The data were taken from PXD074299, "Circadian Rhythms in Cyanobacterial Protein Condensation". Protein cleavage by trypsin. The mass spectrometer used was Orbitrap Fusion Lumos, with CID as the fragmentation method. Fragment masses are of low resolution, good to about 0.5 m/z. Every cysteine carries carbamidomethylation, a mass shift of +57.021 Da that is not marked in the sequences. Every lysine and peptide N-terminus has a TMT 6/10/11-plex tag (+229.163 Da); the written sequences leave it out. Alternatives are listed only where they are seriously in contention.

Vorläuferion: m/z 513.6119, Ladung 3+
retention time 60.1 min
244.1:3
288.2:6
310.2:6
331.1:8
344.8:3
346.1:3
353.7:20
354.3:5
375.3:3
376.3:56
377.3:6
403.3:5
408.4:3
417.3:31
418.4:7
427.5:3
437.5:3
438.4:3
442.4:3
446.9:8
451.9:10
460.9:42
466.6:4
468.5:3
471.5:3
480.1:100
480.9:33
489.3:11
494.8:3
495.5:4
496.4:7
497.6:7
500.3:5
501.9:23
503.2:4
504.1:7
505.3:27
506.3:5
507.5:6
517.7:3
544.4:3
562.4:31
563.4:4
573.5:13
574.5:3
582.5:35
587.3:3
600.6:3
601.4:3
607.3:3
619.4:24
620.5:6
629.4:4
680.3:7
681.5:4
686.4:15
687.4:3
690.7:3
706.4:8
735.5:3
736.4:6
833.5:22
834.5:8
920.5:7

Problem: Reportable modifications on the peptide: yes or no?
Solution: The answer is no.

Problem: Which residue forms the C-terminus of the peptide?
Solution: K, that is, lysine.

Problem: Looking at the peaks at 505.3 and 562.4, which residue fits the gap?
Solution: Spacing 57.1 -> glycine (G), residue mass 57.0.

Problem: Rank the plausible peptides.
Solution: {"GVNEGFSGGEK": "99%"}

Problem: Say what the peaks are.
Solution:
y5++	353.7
y1	376.3
y1 iso1	377.3
b6++	417.3
y6++	427.5
b7-H2O++	451.9
b7++	460.9
b8++	489.3
b3	500.3
y2	505.3
y2 iso1	506.3
y3-H2O	544.4
y3	562.4
y3 iso1	563.4
b10-H2O++	573.5
b10++	582.5
y4	619.4
y4 iso1	620.5
b4	629.4
b5	686.4
b5 iso1	687.4
y5	706.4
b6	833.5
b6 iso1	834.5
b7	920.5

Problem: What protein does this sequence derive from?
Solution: Iron-regulated ABC transporter ATPase subunit SufC (Synpcc7942_1736, Q31MF3), residues 149 to 159.

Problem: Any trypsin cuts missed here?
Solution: No.